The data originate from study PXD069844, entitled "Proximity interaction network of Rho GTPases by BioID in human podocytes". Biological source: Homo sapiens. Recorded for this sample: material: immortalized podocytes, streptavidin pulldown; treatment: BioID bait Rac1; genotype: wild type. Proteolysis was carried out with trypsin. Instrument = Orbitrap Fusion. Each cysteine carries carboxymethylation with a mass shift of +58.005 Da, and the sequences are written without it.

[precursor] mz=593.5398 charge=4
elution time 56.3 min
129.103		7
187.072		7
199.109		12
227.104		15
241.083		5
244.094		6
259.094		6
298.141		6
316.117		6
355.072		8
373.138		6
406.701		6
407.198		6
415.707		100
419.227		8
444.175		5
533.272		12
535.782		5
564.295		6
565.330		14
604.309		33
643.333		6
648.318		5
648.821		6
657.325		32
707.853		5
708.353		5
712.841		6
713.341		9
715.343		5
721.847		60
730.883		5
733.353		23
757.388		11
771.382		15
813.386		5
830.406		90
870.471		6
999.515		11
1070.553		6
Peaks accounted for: y5 at 419.227 | y6 +N at 533.272 | y7 +A at 604.309 | y8 +E at 733.353 | y9 +P at 830.406 | y9++ at 415.707 | b2++ +KK at 129.103 | b7 at 757.388 | b8 +L at 870.471 | b9 +E at 999.515 | b10 +A at 1070.553 | b10++ at 535.782 | b11++ +G at 564.295 | b13++ +GE at 657.325 | b14++ +E at 721.847 | b15++ +V at 771.382 | y8-H2O at 715.343 | y9-NH3 at 813.386 | y9-H2O++ at 406.701 | y9-NH3++ at 407.198 | b13-H2O++ at 648.318 | b14-H2O++ at 712.841 | internal-AD at 187.072 | internal-PE-CO at 199.109 | internal-PE at 227.104 | internal-EE-H2O at 241.083 | internal-GGE at 244.094 | internal-EE at 259.094 | internal-PEA at 298.141 | internal-EAD at 316.117 | internal-GGEE at 373.138 | internal-QEAD at 444.175 | b13-H2O++ isotope at 648.821 | b14-H2O++ isotope at 713.341
Plausible peptides:
* KKGQEADLEAGGEEVPEANGSAGK (almost certain)
Mods: none | Molecular formula: C97H159N29O40 | Precursor mass error: +0.1 ppm | Taxon: Homo sapiens | Order not shown by the fragments: G3-D7, G12-E13, G20-K24